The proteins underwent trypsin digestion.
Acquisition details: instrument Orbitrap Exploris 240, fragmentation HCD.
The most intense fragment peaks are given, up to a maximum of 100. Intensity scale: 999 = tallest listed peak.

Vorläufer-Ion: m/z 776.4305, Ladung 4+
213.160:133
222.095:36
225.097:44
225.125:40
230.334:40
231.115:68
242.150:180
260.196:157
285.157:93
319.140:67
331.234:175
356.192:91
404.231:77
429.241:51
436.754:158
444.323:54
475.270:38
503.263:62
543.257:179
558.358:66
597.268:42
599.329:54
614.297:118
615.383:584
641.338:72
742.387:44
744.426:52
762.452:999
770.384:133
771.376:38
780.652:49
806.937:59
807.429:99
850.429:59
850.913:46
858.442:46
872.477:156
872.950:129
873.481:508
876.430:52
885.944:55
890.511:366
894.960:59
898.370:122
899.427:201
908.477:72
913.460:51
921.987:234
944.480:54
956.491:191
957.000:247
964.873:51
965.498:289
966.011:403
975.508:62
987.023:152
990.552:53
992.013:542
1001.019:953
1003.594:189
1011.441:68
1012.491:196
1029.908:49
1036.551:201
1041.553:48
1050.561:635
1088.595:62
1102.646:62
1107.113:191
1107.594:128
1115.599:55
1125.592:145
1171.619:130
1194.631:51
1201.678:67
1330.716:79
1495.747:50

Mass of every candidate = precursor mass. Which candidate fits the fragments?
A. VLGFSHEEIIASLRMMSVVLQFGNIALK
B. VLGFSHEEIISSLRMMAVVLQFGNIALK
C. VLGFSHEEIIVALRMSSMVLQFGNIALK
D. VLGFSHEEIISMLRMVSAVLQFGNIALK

Which one? D, VLGFSHEEIISMLRMVSAVLQFGNIALK. Matching the b and y ions to the spectrum gives 18 for A, 19 for B, 18 for C and 21 for D.

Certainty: 99%
Peak identities: 260.196 y2 | 331.234 y3 | 444.323 y4 | 558.358 y5 | 615.383 y6 | 762.452 y7 | 890.511 y8 | 1003.594 y9 | 1102.646 y10 | 213.160 b2 | 641.338 b6 | 770.384 b7 | 899.427 b8 | 1012.491 b9 | 1125.592 b10 | 806.937 b14(2+) | 921.987 b16(2+) | 965.498 b17(2+) | 1001.019 b18(2+) | 1050.561 b19(2+) | 1107.113 b20(2+) | 873.481 y8-NH3 | 1107.594 b10-H2O | 1194.631 b11-H2O | 913.460 b16-NH3(2+) | 956.491 b17-H2O(2+) | 957.000 b17-NH3(2+) | 992.013 b18-H2O(2+) | 1041.553 b19-H2O(2+) | 742.387 a7 | 225.097 int. SH | 231.115 int. MV | 242.150 int. LQ | 285.157 int. GNI | 319.140 int. FGN | 356.192 int. GNIA